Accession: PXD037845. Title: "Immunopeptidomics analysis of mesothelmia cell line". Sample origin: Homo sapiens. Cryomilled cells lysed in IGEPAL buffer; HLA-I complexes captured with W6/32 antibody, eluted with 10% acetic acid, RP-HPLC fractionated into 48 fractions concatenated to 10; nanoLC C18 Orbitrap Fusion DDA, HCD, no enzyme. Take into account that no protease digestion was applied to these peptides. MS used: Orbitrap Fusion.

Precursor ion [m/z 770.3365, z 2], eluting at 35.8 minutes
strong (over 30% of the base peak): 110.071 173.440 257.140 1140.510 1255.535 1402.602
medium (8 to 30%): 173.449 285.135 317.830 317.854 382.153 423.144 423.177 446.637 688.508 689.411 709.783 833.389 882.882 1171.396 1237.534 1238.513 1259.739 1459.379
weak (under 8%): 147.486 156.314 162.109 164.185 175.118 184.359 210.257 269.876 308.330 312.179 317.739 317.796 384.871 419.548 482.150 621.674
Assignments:
175.118 y1
312.179 y2
833.389 y7
1140.510 y10
1255.535 y11
1402.602 y12
285.135 b2
1237.534 y11-H2O
1238.513 y11-NH3
382.153 b3-H2O
257.140 a2
110.071 imm. H
Top candidate: HFDGSYSTFGEHR
Conf.: firm, 98%
Mods: none | Monoisotopic mass: 1538.6539 Da | Precursor mass error: +3.0 ppm | Share of listed intensity explained: 55% | Bonds covered: 6 of 12 | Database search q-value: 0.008 | Protein match: Alpha-2-macroglobulin (A2M, Q7SIH1) | Organism: Bos taurus